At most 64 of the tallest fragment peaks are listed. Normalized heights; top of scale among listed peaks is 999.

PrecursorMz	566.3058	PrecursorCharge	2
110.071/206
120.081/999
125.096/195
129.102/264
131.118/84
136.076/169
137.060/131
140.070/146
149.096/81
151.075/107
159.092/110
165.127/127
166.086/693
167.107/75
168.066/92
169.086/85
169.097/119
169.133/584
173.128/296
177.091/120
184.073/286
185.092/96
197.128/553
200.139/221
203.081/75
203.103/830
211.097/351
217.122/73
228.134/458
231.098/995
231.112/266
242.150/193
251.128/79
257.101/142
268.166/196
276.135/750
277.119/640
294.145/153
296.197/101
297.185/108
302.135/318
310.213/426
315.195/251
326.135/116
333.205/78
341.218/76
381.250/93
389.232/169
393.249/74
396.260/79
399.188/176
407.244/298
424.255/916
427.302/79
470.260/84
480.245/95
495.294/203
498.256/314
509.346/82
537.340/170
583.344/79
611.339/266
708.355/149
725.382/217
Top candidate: TEAPVLNIQF
P(correct): 99%
Modified residues: none | Elemental formula: C52H82N12O16 | Theoretical neutral mass: 1130.5972 Da | Matched intensity: 54% | Source protein: AP-2 complex subunit alpha-2 (AP2A2, O94973) | Taxon: Homo sapiens
Annotated peaks:
120.08,Imm-F
166.09,y1
203.10,a2
231.10,b2
268.17,int APV
276.14,y2-H2O
277.12,y2-NH3
294.15,y2
302.14,b3
310.21,int PVL
341.22,int LNI
381.25,int APVL
399.19,b4
424.26,int PVLN
470.26,a5
480.25,b5-H2O
498.26,b5
537.34,int PVLNI
583.34,a6
611.34,b6
708.36,b7-NH3
725.38,b7

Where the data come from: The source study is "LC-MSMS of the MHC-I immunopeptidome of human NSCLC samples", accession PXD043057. The sample analysed here came from Homo sapiens. No protease step here; the peptides were measured undigested. The measurements were made on orbitrap.